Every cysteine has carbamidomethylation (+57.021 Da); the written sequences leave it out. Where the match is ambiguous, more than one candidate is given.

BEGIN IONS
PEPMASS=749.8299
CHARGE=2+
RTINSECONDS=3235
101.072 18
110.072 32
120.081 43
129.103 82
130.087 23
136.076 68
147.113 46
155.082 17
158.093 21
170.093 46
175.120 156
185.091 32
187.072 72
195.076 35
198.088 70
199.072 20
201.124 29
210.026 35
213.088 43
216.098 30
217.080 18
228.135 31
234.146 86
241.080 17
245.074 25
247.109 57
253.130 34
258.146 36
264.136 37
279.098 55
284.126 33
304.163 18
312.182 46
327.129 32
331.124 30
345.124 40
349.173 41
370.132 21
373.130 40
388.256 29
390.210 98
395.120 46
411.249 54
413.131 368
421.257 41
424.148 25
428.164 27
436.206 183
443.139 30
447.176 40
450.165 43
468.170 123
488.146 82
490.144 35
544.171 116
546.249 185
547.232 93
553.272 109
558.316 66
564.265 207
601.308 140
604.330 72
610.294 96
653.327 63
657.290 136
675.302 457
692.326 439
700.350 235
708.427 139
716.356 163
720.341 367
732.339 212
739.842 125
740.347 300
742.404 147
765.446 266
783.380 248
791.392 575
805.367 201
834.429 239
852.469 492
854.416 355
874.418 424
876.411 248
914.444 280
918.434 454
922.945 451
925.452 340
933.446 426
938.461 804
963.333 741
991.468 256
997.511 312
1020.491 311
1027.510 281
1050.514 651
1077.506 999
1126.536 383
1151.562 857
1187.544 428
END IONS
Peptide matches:
  QDEGMFVQQSDSK, 99%
Bond coverage: 8 of 12 | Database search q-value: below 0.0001 | Residues the ladder does not order: Q1-M5
Ions assigned:
* 101.072 = a1
* 120.081 = immonium F
* 129.103 = y1-H2O
* 130.087 = y1-NH3
* 147.113 = y1
* 216.098 = a2
* 234.146 = y2
* 331.124 = int QSD
* 349.173 = y3
* 413.131 = b4-NH3
* 436.206 = y4
* 544.171 = b5-NH3
* 546.249 = y5-H2O
* 547.232 = y5-NH3
* 564.265 = y5
* 675.302 = y6-NH3
* 692.326 = y6
* 791.392 = y7
* 938.461 = y8

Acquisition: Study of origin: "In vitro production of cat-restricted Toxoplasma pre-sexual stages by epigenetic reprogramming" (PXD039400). The study covers Homo sapiens and Toxoplasma gondii RH. Conditions of this sample: strain: RH AP2XII-1 mAID / AP2XI-2 mAID; material: infected human foreskin fibroblast cells; genotype: AP2XII-1 and AP2XI-2 conditional double knockdown (auxin-inducible degron); treatment: indole-3-acetic acid (AP2 depletion); time: 48 h; medium: DMEM with 10% fetal bovine serum. enzyme=trypsin. Instrument | Q Exactive HF.